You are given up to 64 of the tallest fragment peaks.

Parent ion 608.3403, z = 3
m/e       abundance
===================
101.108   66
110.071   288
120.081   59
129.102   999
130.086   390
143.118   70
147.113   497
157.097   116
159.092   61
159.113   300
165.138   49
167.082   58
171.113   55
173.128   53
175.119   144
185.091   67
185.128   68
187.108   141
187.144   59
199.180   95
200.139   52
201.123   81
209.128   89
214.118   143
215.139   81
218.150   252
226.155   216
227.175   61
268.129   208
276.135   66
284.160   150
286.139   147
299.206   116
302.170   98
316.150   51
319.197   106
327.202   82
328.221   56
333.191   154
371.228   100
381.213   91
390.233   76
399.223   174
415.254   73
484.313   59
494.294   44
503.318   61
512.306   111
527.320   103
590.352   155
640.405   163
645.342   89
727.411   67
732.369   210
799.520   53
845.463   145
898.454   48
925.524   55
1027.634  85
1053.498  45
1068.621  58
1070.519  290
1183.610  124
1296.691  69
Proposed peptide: KPSTILIGDGNHSLATAK, very strong
Chemical formula: C79H135N23O26 | Intensity explained: 71% | Bonds covered: 13 of 17 | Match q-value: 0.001 | Stretches of unproven order: K1-P2, T4-I5, G8-D9, G10-N11
Interpreted peaks: {"101.108": "a1", "110.071": "immonium H", "129.102": "y1-H2O", "130.086": "y1-NH3", "143.118": "internal IG-CO", "147.113": "y1", "157.097": "b3(2+)", "167.082": "internal PS-H2O", "171.113": "internal IG", "185.091": "internal PS", "185.128": "internal LA", "187.108": "y4-NH3(2+)", "187.144": "internal TI-CO", "199.180": "internal IL-CO", "200.139": "y2-H2O", "201.123": "y2-NH3", "209.128": "b2-NH3", "215.139": "internal TI", "218.150": "y2", "226.155": "b2", "227.175": "internal IL", "268.129": "internal PST-H2O", "286.139": "internal PST", "302.170": "y3-NH3", "319.197": "y3", "328.221": "internal TIL", "390.233": "y4", "399.223": "internal PSTI", "415.254": "internal STIL", "503.318": "y5", "512.306": "internal PSTIL", "527.320": "b5", "590.352": "y6", "640.405": "b6", "727.411": "y7", "925.524": "b9", "1053.498": "y11-NH3", "1070.519": "y11", "1183.610": "y12", "1296.691": "y13"}

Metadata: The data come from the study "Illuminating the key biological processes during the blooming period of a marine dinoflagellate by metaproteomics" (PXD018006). The specimen is from Prorocentrum donghaiense. Sample conditions: material: cells (field phytoplankton); setting: coastal sea, dinoflagellate bloom area; extract: tryptic peptides, high-pH reversed-phase fraction. Proteins were subjected to digestion with trypsin. The measurements used Q Exactive HF as the mass spectrometer and HCD for fragmentation.